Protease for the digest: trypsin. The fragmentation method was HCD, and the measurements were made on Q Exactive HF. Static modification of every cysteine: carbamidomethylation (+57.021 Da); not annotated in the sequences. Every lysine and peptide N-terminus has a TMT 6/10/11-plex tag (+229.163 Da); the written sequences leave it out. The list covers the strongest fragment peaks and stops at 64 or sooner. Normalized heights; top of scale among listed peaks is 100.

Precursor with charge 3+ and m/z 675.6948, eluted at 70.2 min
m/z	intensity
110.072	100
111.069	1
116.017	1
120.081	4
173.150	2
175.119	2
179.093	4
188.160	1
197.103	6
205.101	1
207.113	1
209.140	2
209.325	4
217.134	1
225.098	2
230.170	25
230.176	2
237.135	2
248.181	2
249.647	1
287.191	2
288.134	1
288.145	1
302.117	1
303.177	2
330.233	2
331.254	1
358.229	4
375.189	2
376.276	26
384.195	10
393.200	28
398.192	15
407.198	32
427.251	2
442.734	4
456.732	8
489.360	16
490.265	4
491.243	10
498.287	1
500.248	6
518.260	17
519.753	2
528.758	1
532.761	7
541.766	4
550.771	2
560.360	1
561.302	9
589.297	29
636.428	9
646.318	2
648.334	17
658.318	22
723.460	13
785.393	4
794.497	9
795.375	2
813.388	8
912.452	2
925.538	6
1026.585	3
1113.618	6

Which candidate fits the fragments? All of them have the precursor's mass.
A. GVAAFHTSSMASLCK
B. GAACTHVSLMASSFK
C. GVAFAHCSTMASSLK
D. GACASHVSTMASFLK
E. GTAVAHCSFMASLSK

The answer is D.

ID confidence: 0.99
Ion assignments: y1 at 376.276, y2 at 489.360, y3 at 636.428, y4 at 723.460, y5 at 794.497, y6 at 925.538, y7 at 1026.585, y8 at 1113.618, b1 at 287.191, b2 at 358.229, b3 at 518.260, b4 at 589.297, b6 at 813.388, b6(2+) at 407.198, b7 at 912.452, b7(2+) at 456.732, b8(2+) at 500.248, b9(2+) at 550.771, b5-H2O at 658.318, b6-H2O at 795.375, b6-H2O(2+) at 398.192, b8-H2O(2+) at 491.243, b9-H2O(2+) at 541.766, a2 at 330.233, a3 at 490.265, a4 at 561.302, a6 at 785.393, int(SH-CO) at 197.103, int(HV-CO) at 209.140, int(SH) at 225.098, int(HV) at 237.135, Imm-H at 110.072, Imm-F at 120.081, cleaved tag at 230.170